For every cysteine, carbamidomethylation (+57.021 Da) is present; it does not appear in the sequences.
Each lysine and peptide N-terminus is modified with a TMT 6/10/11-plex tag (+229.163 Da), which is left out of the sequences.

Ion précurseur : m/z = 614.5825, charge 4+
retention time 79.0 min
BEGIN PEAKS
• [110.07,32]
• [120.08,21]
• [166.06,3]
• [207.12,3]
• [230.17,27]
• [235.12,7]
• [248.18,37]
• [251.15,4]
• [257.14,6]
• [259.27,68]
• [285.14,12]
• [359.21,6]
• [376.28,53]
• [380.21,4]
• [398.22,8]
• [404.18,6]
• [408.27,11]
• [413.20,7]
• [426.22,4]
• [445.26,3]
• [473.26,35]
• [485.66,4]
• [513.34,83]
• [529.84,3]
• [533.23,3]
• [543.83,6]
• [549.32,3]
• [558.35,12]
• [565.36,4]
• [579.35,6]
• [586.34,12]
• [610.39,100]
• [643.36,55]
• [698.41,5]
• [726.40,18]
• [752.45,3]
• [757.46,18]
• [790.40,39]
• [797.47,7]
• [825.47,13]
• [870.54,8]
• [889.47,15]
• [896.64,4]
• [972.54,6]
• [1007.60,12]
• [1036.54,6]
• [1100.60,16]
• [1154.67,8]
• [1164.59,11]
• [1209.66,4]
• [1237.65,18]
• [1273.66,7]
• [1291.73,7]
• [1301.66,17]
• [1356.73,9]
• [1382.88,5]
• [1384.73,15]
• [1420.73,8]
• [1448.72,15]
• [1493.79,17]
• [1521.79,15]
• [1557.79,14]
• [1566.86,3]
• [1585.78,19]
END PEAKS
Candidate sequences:
* ENIGM[Oxidation]VFQHFHLFPHK - firm, 99%
PTMs: oxidation on M5 | Elemental formula: C110[13C]8H173N27[15N]2O26S | Precursor mass error: -1.1 ppm | Matched intensity: 78% | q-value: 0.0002
Annotation:
BEGIN PEAKS
• [110.07,32] imm H
• [120.08,21] imm F
• [166.06,3] none
• [207.12,3] internal-PH-CO
• [230.17,27] intact tag
• [235.12,7] internal-PH
• [248.18,37] none
• [251.15,4] internal-HL
• [257.14,6] internal-HF-CO
• [259.27,68] none
• [285.14,12] internal-HF
• [359.21,6] b1
• [376.28,53] y1
• [380.21,4] none
• [398.22,8] internal-FHL
• [404.18,6] none
• [408.27,11] none
• [413.20,7] internal-FQH
• [426.22,4] none
• [445.26,3] a2
• [473.26,35] b2
• [485.66,4] none
• [513.34,83] y2
• [529.84,3] none
• [533.23,3] none
• [543.83,6] none
• [549.32,3] none
• [558.35,12] a3
• [565.36,4] none
• [579.35,6] none
• [586.34,12] b3
• [610.39,100] y3
• [643.36,55] b4
• [698.41,5] none
• [726.40,18] b5-CH4SO
• [752.45,3] none
• [757.46,18] y4
• [790.40,39] b5
• [797.47,7] none
• [825.47,13] b6-CH4SO
• [870.54,8] y5
• [889.47,15] b6
• [896.64,4] none
• [972.54,6] b7-CH4SO
• [1007.60,12] y6
• [1036.54,6] b7
• [1100.60,16] b8-CH4SO
• [1154.67,8] y7
• [1164.59,11] b8
• [1209.66,4] none
• [1237.65,18] b9-CH4SO
• [1273.66,7] a9
• [1291.73,7] y8
• [1301.66,17] b9
• [1356.73,9] none
• [1382.88,5] none
• [1384.73,15] b10-CH4SO
• [1420.73,8] a10
• [1448.72,15] b10
• [1493.79,17] none
• [1521.79,15] b11-CH4SO
• [1557.79,14] a11
• [1566.86,3] y10
• [1585.78,19] b11
END PEAKS

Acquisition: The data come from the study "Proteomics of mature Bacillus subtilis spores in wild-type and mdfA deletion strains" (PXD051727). Taxonomy: Bacillus subtilis PY79. Experimental condition: strain: PY79; material: mature spores; extract: high pH reversed-phase peptide fraction; fraction: 8. For digestion, trypsin was used. Instrument: Orbitrap Fusion.